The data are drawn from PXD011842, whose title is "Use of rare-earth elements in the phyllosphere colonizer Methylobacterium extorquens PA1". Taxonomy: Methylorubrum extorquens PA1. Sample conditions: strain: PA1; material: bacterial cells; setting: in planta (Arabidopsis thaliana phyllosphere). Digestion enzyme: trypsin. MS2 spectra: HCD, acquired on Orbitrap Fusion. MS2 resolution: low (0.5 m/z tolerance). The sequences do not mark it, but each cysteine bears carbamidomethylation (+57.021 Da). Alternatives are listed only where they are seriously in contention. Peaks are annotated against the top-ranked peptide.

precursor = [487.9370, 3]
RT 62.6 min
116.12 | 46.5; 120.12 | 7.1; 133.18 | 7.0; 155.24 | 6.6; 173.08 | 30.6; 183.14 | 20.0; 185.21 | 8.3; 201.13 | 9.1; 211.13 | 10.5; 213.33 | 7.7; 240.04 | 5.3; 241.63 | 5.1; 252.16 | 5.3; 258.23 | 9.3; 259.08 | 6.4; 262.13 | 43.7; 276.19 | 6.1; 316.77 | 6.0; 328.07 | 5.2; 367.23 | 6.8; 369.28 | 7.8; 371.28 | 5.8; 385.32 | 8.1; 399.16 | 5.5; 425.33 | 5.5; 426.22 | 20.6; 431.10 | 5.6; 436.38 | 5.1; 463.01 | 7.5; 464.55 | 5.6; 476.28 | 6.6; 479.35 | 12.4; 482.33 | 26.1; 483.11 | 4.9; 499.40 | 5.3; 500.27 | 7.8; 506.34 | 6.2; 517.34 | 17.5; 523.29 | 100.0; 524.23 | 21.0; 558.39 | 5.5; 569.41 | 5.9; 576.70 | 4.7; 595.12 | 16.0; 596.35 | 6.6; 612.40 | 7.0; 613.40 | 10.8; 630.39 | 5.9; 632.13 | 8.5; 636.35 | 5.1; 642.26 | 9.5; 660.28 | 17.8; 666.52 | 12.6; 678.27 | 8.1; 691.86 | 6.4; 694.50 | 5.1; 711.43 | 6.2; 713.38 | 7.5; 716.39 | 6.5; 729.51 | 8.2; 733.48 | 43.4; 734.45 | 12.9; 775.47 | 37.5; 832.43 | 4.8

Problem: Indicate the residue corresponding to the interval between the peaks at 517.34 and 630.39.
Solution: Peak-to-peak difference 113.05; matches leucine or isoleucine (L/I), residue mass 113.08.

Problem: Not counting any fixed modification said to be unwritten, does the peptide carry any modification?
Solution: Modifications to report: none.

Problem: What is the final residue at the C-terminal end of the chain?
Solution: Arginine (R)

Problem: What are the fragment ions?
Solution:
120.12  Imm-F
185.21  y_3 2+
252.16  b_3-NH3
262.13  y_5 2+
367.23  y_7 2+
369.28  y_3
426.22  y_4
482.33  p-H2O 3+
500.27  b_5-NH3
506.34  y_5-NH3
517.34  b_5
523.29  y_5
524.23  y_5 isotope
612.40  b_6-H2O
613.40  b_6-NH3
630.39  b_6
636.35  y_6
711.43  b_7-H2O
729.51  b_7
733.48  y_7
734.45  y_7 isotope

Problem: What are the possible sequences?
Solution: NGPFTLVPLPGGHR
Est. probability: 0.99
Close rivals: none in contention